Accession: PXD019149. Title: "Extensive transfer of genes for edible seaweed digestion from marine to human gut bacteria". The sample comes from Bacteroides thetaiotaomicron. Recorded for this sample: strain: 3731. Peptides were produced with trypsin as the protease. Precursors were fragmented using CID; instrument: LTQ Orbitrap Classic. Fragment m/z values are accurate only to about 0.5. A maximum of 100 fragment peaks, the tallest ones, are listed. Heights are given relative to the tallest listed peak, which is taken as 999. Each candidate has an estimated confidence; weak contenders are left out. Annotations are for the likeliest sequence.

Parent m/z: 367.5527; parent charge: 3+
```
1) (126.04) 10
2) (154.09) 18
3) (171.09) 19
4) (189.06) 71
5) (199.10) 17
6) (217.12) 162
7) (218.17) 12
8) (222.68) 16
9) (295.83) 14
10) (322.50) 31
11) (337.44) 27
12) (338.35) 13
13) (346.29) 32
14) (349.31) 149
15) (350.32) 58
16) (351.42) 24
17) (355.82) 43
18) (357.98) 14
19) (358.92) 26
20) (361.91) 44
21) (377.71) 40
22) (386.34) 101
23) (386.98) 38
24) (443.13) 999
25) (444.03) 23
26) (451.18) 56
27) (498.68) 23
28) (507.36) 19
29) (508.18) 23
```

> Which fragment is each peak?
322.50 = y5++; 386.34 = y6++; 443.13 = y7++; 217.12 = b2+; 189.06 = a2+

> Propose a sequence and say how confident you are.
1. SEIQLNIKR (confidence 0.98)

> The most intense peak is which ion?
The ion y7++ accounts for m/z 443.13: the last 7 residues (IQLNIKR), charge 2+.

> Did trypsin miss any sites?
Missed sites: 1, after K8.